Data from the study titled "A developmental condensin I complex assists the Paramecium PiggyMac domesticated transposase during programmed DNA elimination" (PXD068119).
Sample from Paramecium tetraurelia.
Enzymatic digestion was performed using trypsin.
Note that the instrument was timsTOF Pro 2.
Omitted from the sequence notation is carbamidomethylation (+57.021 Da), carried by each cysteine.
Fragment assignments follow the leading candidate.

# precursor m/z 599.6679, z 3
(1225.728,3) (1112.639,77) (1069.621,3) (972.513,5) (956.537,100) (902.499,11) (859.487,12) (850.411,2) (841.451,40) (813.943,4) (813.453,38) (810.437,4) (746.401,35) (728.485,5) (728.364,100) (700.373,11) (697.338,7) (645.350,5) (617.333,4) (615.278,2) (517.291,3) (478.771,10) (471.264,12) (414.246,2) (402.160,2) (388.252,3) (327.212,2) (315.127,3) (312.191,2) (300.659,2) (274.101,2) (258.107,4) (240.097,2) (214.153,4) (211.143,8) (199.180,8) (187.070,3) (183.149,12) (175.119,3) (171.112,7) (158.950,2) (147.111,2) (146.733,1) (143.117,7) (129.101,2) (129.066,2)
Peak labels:
| m/z | ion |
|---|---|
| 147.11 | y1+ |
| 388.25 | y3+ |
| 517.29 | y4+ |
| 645.35 | y5+ |
| 746.40 | y6+ |
| 859.49 | y7+ |
| 956.54 | y8+ |
| 478.77 | y8++ |
| 1069.62 | y9+ |
| 327.21 | b3+ |
| 414.25 | b4+ |
| 471.26 | b5+ |
| 300.66 | b6++ |
| 728.36 | b7+ |
| 841.45 | b8+ |
| 129.10 | y1-H2O+ |
| 700.37 | a7+ |
| 813.45 | a8+ |
| 143.12 | VA-CO internal |
| 171.11 | VA internal |
| 183.15 | LP-CO internal |
| 187.07 | GE internal |
| 211.14 | LP internal |
| 240.10 | EQ-H2O internal |
| 258.11 | EQ internal |
| 274.10 | SGE internal |
| 312.19 | PLT internal |
| 315.13 | GEQ internal |
| 402.16 | SGEQ internal |
Leading candidate: RVASGEQLPLTQEQIK
Chance of being right: 0.99
PTMs: none | Calculated mass: 1795.9792 Da | Intensity explained: 75% | Backbone bonds with an ion: 12 of 15 | Taxon: Paramecium tetraurelia